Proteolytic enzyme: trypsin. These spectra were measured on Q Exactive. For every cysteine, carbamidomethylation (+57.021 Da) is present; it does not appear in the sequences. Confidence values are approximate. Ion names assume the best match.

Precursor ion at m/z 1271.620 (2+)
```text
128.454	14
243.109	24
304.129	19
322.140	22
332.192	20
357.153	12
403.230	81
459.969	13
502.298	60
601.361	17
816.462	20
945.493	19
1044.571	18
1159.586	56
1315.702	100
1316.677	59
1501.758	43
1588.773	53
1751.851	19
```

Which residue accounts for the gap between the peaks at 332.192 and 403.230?
Measured gap 71.038 versus residue mass 71.037: a match to alanine (A).

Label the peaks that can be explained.
| m/z | ion |
|---|---|
| 332.192 | y3 +NAK |
| 403.230 | y4 +A |
| 502.298 | y5 +V |
| 601.361 | y6 +V |
| 816.462 | y8 +NT |
| 945.493 | y9 +E |
| 1044.571 | y10 +V |
| 1159.586 | y11 +D |
| 1315.702 | y13 +GV |
| 1501.758 | y14 +W |
| 1588.773 | y15 +S |
| 1751.851 | y16 +Y |
| 322.140 | b3 +AYS |
| 304.129 | b3-H2O |
| 243.109 | NQ internal |
| 357.153 | NQN internal |

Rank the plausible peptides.
AYSINQNYSWGVDVENTVVANAK 0.99

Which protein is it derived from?
Leu/Ile/Val-binding protein homolog 4 (BruAb2_0024, Q57A58), residues 176 to 198.

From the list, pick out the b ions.
b3.

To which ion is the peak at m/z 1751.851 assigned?
The identity of the m/z 1751.851 peak is y16: the last 16 residues (YSWGVDVENTVVANAK), charge 1+.

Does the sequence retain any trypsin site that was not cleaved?
It has none.